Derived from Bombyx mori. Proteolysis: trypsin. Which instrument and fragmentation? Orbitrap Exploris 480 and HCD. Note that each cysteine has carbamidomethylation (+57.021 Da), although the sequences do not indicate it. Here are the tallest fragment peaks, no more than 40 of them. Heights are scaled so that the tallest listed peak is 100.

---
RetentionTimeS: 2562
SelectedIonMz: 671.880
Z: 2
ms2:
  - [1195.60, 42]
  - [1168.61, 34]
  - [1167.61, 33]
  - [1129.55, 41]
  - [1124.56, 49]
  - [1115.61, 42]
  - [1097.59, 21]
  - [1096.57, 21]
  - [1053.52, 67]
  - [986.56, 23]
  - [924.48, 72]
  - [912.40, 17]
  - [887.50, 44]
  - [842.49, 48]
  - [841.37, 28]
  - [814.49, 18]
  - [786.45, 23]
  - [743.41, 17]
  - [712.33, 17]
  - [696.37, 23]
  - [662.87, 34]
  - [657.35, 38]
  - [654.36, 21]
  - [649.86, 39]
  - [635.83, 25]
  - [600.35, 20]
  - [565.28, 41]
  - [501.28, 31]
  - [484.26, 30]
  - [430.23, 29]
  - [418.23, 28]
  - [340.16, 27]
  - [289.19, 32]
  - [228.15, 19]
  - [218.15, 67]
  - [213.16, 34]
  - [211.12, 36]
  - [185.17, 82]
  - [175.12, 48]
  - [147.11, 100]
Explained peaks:
y1 +R	175.12
y5	501.28
y6 +V	600.35
y8 +SV	786.45
y9 +T	887.50
y10 +V	986.56
y11 +E	1115.61
b2 +AR	228.15
b7	743.41
b11	1097.59
y5-NH3	484.26
b2-NH3	211.12
b3-NH3	340.16
precursor-H2O^2+	662.87
Peptide call: AREVTSVVPTGAR
Confidence in the match: 90%
Other possibilities: nothing close
PTMs: none | Share of listed intensity explained: 28% | Bonds covered: 8 of 12 | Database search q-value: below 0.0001 | Residues whose order the peaks leave open: A1-R2, S6-V7, P9-G11
Probably co-isolated: IVPRDDLDEAAK (2+), giving y1 147.11, b2 213.16, y2 218.15, y3 289.19, y4 418.23, b6 696.37, b8 924.48, b9 1053.52, b10 1124.56, y10 1129.55, b11 1195.60